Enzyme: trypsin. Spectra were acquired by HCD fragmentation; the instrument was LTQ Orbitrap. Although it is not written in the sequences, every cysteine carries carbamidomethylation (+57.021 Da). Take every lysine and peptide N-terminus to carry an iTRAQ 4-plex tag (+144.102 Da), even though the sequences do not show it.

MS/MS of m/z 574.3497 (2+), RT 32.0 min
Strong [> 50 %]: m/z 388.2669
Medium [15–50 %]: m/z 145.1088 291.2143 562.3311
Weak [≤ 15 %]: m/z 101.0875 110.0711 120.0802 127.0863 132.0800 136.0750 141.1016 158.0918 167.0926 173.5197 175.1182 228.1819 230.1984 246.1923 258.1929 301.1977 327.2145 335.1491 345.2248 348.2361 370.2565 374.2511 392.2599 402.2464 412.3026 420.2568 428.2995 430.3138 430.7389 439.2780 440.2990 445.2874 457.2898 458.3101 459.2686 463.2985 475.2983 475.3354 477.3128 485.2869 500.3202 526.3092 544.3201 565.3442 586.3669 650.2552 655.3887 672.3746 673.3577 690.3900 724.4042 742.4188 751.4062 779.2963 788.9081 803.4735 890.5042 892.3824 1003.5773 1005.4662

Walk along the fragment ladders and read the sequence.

At charge 2+, a precursor m/z of 574.3497 gives a neutral mass of 1146.685 Da.

y series, read from the C-terminus, starting from water plus a proton (19.018):
y1 291.2143: +272.1965 = K(+144.10)
y2 388.2669: +97.0526 = P
y3 475.2983: +87.0314 = S
y4 562.3311: +87.0328 = S
y5 690.3900: +128.0589 = Q
y6 803.4735: +113.0835 = L/I
y7 890.5042: +87.0307 = S
Last y ion to whole peptide (MH+): 257.19 = L/I with the terminal +144.10

Take a proton (1.007) as the start and read the b series from the N-terminus:
b1 258.1929: +257.1856 = L/I with the terminal +144.10
b2 345.2248: +87.0319 = S
b3 458.3101: +113.0853 = L/I
b4 586.3669: +128.0568 = Q

The peptide that matches is LSIQSSPK, with a calculated mass of 1146.685 Da. The masses do not tell L from I, so that choice is not read from the ladders.

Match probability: 0.99
Fragment assignments: 388.27 (y2); 291.21 (y1); 145.11 (intact tag); 562.33 (y4); 673.36 (y5-NH3); 586.37 (b4); 430.31 (a3); 475.30 (y3); 370.26 (y2-H2O); 690.39 (y5); 458.31 (b3); 440.30 (b3-H2O); 258.19 (b1); 890.50 (y7); 345.22 (b2); 672.37 (y5-H2O); 327.21 (b2-H2O); 565.34 (parent-H2O²⁺); 457.29 (y3-H2O); 230.20 (a1); 742.42 (b6-H2O); 803.47 (y6); 655.39 (b5-H2O); 544.32 (y4-H2O)